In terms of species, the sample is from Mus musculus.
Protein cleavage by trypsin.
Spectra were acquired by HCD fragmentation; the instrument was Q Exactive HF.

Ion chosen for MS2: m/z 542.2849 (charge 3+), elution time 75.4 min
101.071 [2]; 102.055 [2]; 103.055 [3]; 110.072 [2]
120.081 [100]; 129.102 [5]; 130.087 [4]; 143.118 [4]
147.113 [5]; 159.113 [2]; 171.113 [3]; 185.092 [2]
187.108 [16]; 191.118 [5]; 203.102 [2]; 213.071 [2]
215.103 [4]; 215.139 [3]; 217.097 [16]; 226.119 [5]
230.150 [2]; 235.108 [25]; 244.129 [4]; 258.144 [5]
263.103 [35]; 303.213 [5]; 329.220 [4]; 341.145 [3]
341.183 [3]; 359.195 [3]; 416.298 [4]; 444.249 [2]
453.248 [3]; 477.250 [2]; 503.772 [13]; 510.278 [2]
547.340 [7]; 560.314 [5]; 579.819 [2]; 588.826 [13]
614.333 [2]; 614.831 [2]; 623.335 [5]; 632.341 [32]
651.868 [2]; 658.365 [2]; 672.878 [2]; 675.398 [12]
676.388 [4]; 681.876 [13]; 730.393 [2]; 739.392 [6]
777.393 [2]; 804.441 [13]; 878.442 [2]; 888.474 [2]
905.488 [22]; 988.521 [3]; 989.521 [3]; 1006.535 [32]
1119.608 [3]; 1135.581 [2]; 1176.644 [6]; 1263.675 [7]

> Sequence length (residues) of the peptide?
Residues: 14.

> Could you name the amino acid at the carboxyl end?
Lysine (K).

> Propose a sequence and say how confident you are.
#1 FDVSGLTTEQMLRK (99%)

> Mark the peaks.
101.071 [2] [immonium Q]; 102.055 [2] [immonium E]; 103.055 [3] [?]; 110.072 [2] [?]
120.081 [100] [immonium F]; 129.102 [5] [y1-H2O]; 130.087 [4] [y1-NH3]; 143.118 [4] [int GL-CO]
147.113 [5] [y1]; 159.113 [2] [int VS-CO]; 171.113 [3] [int GL]; 185.092 [2] [int TT-H2O]
187.108 [16] [int VS]; 191.118 [5] [?]; 203.102 [2] [int TT]; 213.071 [2] [?]
215.103 [4] [int DV]; 215.139 [3] [int LT]; 217.097 [16] [?]; 226.119 [5] [int VSG-H2O]
230.150 [2] [?]; 235.108 [25] [a2]; 244.129 [4] [int VSG]; 258.144 [5] [int SGL]
263.103 [35] [b2]; 303.213 [5] [y2]; 329.220 [4] [?]; 341.145 [3] [?]
341.183 [3] [?]; 359.195 [3] [int SGLT]; 416.298 [4] [y3]; 444.249 [2] [?]
453.248 [3] [y7++]; 477.250 [2] [?]; 503.772 [13] [y8++]; 510.278 [2] [?]
547.340 [7] [y4]; 560.314 [5] [y9++]; 579.819 [2] [y10-H2O++]; 588.826 [13] [y10++]
614.333 [2] [?]; 614.831 [2] [?]; 623.335 [5] [y11-H2O++]; 632.341 [32] [y11++]
651.868 [2] [?]; 658.365 [2] [y5-NH3]; 672.878 [2] [?]; 675.398 [12] [y5]
676.388 [4] [?]; 681.876 [13] [y12++]; 730.393 [2] [?]; 739.392 [6] [y13++]
777.393 [2] [?]; 804.441 [13] [y6]; 878.442 [2] [?]; 888.474 [2] [?]
905.488 [22] [y7]; 988.521 [3] [y8-H2O]; 989.521 [3] [y8-H2O iso1]; 1006.535 [32] [y8]
1119.608 [3] [?]; 1135.581 [2] [?]; 1176.644 [6] [y10]; 1263.675 [7] [y11]